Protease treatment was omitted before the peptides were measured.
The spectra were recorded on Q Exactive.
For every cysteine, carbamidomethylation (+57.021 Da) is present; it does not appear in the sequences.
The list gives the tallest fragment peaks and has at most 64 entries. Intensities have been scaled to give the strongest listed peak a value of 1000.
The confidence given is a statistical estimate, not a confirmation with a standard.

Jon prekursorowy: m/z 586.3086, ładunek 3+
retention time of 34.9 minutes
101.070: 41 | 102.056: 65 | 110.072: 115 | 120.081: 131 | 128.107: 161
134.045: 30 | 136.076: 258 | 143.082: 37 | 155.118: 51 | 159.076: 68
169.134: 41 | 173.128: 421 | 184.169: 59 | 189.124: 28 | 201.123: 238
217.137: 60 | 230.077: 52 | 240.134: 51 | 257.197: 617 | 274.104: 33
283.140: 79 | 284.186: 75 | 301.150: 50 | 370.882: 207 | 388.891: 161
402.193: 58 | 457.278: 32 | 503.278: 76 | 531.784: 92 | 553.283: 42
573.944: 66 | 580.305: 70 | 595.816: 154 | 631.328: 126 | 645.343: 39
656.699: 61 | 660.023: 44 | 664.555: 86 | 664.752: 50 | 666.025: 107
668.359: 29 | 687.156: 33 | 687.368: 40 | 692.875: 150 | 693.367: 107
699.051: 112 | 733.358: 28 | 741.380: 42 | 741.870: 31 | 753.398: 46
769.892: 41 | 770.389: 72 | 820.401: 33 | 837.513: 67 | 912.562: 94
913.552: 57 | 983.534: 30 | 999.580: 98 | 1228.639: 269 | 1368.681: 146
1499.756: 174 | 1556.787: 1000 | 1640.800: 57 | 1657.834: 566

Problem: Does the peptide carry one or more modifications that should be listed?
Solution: None to report.

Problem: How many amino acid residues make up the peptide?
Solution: The peptide has 18 residues.

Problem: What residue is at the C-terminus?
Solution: The residue is glycine (G).

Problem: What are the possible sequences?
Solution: VTGDGVNDSPALKKADIG (99%)

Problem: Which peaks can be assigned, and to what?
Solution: y16 at 1556.787 | int KK at 257.197 | y17 at 1657.834 | a2 at 173.128 | y12 at 1228.639 | b2 at 201.123 | y15 at 1499.756 | y14^2 at 692.875 | y10 at 999.580 | y9 at 912.562 | y5 at 503.278 | y16-17^2 at 770.389 | precursor-18^3 at 580.305 | int TG at 159.076 | y17-17 at 1640.800 | int ND at 230.077 | b3-18 at 240.134 | y17^3 at 553.283 | y15-18^2 at 741.380 | y16-18^2 at 769.892 | int TGD at 274.104 | y15-17^2 at 741.870 | y2 at 189.124